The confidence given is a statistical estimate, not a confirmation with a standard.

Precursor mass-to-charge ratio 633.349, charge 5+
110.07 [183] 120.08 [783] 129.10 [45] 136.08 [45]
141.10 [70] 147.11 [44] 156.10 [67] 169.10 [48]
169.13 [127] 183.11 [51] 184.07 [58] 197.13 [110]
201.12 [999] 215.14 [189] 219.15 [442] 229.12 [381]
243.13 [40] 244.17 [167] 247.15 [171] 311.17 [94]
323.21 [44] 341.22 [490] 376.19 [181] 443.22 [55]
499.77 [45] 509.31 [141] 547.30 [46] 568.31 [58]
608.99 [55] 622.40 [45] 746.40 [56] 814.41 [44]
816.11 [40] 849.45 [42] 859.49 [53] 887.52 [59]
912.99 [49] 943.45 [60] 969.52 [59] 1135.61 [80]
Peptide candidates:
  DIFVELPVNVHNSHLLTSFLHQIPAPPK (90%)
Calculated monoisotopic mass: 3161.7026 Da; Matched intensity: 85%; Cleavages seen: 9 of 27; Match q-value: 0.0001; Species: Neurospora crassa; Residues the ladder does not order: D1-I2, V4-L6, P7-L20, H21-Q22, P24-A25
What each peak is: {"110.07": "Imm-H", "120.08": "Imm-F", "129.10": "y1-H2O", "141.10": "PA-CO internal", "147.11": "y1", "169.10": "PA internal", "169.13": "PV-CO internal", "197.13": "PV internal", "201.12": "a2", "215.14": "LT internal", "219.15": "FV-CO internal", "229.12": "b2", "243.13": "EL internal", "244.17": "y2", "247.15": "FV internal", "311.17": "PVN internal", "323.21": "y3-H2O", "341.22": "y3", "376.19": "b3", "509.31": "y5", "547.30": "PVNVH internal", "622.40": "y6", "816.11": "y22+++", "887.52": "y8"}

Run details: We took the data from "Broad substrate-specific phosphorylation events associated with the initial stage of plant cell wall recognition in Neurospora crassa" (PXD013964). Species of origin: Neurospora crassa. The sample: strain: FGSC 2489; genotype: wild type; medium: Vogel's salts, pre-grown on 2% sucrose; treatment: D-xylose; dose: 2 mM; time: 2 minute. Proteins were cut into peptides with trypsin. Analysis was carried out on Q Exactive.